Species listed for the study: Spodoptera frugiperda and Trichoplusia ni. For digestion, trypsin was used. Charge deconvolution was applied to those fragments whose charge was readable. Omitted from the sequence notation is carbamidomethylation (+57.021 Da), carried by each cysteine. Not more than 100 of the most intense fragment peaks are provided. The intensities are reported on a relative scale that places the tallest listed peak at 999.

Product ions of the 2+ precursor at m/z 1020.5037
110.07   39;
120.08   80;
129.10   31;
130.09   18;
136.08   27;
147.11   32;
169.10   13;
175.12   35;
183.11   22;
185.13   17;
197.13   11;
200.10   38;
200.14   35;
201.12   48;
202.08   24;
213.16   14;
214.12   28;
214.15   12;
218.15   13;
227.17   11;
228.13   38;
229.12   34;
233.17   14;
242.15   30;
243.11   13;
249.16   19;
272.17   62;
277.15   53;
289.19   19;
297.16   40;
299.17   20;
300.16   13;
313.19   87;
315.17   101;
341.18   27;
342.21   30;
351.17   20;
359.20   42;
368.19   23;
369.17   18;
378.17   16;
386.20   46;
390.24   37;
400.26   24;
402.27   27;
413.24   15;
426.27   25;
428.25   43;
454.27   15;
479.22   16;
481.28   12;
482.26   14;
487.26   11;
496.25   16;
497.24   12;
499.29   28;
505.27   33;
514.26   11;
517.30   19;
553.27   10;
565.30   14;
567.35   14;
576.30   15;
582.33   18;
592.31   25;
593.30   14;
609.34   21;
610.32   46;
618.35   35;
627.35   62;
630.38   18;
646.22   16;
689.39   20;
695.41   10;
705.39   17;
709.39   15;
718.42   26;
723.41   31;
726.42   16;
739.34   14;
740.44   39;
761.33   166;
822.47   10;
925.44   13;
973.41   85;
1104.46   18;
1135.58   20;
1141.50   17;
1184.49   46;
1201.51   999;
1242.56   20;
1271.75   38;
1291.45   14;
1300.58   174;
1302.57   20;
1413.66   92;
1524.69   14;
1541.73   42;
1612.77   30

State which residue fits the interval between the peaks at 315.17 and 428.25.
The gap equals 113.08 and corresponds to leucine or isoleucine (L/I), which has a residue mass of 113.08.

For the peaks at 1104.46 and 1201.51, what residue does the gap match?
The gap comes to 97.05. The residue that fits is proline (P), residue mass 97.05.

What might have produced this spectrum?
LSNLAQLVPMPDCNQSPR (99%)

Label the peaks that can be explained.
- y1, 175.12
- b2-H2O, 183.11
- internal LA, 185.13
- internal VP, 197.13
- internal AQ, 200.10
- internal NL-CO, 200.14
- b2, 201.12
- internal SN, 202.08
- internal LV, 213.16
- internal QL-CO, 214.15
- internal NL, 228.13
- internal QL, 242.15
- internal NQ, 243.11
- y2, 272.17
- b3-H2O, 297.16
- internal NLA, 299.17
- internal LAQ, 313.19
- b3, 315.17
- internal SNLA, 386.20
- a4, 400.26
- internal LAQL, 426.27
- b4, 428.25
- b5-H2O, 481.28
- b5-NH3, 482.26
- y4, 487.26
- b5, 499.29
- b6-H2O, 609.34
- b6-NH3, 610.32
- b6, 627.35
- b7-NH3, 723.41
- y6, 761.33
- b8-NH3, 822.47
- y8, 973.41
- y9, 1104.46
- y10-NH3, 1184.49
- y10, 1201.51
- y11, 1300.58
- y12, 1413.66
- y13-NH3, 1524.69
- y13, 1541.73

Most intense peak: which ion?
The ion at m/z 1201.51 is y10, corresponding to the last 10 residues (PMPDCNQSPR), charge 1+.

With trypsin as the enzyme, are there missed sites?
No missed cleavages.

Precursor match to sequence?
Error 0.0 ppm vs. calculated m/z 1020.5037.

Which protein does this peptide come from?
DNA-directed RNA polymerase subunit beta (LOC118270423, A0A9R0DVK6, Spodoptera frugiperda), residues 669 to 686.